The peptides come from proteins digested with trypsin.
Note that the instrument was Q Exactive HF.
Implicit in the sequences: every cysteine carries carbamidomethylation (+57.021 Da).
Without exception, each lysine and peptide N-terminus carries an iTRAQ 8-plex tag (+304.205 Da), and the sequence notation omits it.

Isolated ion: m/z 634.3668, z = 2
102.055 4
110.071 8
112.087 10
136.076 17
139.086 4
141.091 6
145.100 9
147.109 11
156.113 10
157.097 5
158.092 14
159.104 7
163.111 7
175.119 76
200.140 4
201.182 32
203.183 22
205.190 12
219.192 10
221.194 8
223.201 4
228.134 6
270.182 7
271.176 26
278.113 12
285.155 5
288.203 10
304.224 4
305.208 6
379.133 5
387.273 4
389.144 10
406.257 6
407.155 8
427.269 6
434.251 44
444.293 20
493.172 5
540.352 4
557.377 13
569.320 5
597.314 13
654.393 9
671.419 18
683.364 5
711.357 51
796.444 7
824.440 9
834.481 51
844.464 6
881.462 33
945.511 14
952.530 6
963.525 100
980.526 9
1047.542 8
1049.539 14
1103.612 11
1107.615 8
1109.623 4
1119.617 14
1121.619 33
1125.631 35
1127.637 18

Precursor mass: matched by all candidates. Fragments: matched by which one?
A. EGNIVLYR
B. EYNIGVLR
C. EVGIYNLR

Candidate B, EYNIGVLR. Matched b and y ions stand at 3 for A, 13 for B and 5 for C.

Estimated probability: 0.99
Annotation:
y1	175.119
y2	288.203
y3	387.273
y4	444.293
y5	557.377
y6	671.419
y7	834.481
b1	434.251
b2	597.314
b3	711.357
b4	824.440
b5	881.462
b6	980.526
y1-NH3	158.092
y2-NH3	271.176
y4-NH3	427.269
y5-NH3	540.352
y6-NH3	654.393
b6-NH3	963.525
a1	406.257
a2	569.320
a3	683.364
a4	796.444
internal GV	157.097
internal NI-CO	200.140
internal NI	228.134
internal IGV	270.182
internal YN	278.113
internal NIG	285.155
imm. E	102.055
imm. R-NH3	112.087
imm. Y	136.076